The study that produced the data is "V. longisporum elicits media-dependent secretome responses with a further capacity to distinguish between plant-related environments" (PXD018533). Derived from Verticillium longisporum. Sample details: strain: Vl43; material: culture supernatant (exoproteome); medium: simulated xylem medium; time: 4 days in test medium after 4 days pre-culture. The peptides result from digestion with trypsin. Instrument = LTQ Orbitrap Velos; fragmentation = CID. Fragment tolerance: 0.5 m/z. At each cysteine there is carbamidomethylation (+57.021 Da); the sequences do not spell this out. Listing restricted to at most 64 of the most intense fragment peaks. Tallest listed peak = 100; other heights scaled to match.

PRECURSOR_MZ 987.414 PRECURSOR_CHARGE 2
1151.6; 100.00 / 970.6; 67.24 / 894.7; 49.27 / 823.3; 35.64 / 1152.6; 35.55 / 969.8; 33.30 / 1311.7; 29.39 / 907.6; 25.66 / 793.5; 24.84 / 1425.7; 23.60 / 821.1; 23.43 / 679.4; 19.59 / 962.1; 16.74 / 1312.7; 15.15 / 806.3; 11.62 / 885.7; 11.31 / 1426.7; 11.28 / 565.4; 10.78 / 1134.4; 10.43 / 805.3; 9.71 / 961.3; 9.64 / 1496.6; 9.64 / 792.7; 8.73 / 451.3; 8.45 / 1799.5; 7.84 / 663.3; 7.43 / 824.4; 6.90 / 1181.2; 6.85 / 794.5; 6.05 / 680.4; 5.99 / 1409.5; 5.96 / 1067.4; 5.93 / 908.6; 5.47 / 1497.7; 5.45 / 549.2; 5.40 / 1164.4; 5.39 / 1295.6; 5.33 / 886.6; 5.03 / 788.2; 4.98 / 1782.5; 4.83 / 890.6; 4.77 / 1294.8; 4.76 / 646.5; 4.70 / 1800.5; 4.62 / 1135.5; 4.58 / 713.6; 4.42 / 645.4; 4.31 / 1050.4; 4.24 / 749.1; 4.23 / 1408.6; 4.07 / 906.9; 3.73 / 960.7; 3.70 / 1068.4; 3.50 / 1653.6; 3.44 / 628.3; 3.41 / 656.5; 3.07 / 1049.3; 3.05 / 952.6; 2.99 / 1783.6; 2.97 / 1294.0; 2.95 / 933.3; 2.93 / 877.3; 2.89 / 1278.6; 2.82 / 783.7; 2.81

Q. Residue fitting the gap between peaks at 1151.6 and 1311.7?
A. The residue matching the gap of 160.1 is cysteine (C) with carbamidomethylation, residue mass 160.0.

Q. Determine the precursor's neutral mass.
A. Taking the proton mass 1.00728 off the m/z and then multiplying by 2 gives 1972.813 Da.

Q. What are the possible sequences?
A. ADFGSANCPFNNNNFER
Estimated confidence: near certain, 99%

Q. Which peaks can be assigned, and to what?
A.
mz,ion
451.3,y3
549.2,b6
565.4,y4
645.4,b7-H2O
646.5,b7-NH3
656.5,y10^2
663.3,b7
679.4,y5
680.4,y5+i
713.6,y11^2
749.1,y12^2
792.7,y13^2
793.5,y6
794.5,y6+i
805.3,b8-H2O
806.3,b8-NH3
821.1,y14^2
823.3,b8
824.4,b8+i
885.7,y15-H2O^2
890.6,y7-NH3
894.7,y15^2
907.6,y7
908.6,y7+i
1050.4,b10-NH3
1067.4,b10
1068.4,b10+i
1134.4,y9-NH3
1135.5,y9-NH3+i
1151.6,y9
1152.6,y9+i
1164.4,b11-NH3
1278.6,b12-NH3
1295.6,b12
1311.7,y10
1312.7,y10+i
1408.6,y11-NH3
1409.5,b13
1425.7,y11
1426.7,y11+i
1496.6,y12
1497.7,y12+i
1653.6,b15-NH3

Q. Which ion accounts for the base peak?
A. The ion y9 accounts for m/z 1151.6: the last 9 residues (PFNNNNFER), charge 1+.

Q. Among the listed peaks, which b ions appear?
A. b6, b7, b8, b10, b12 and b13.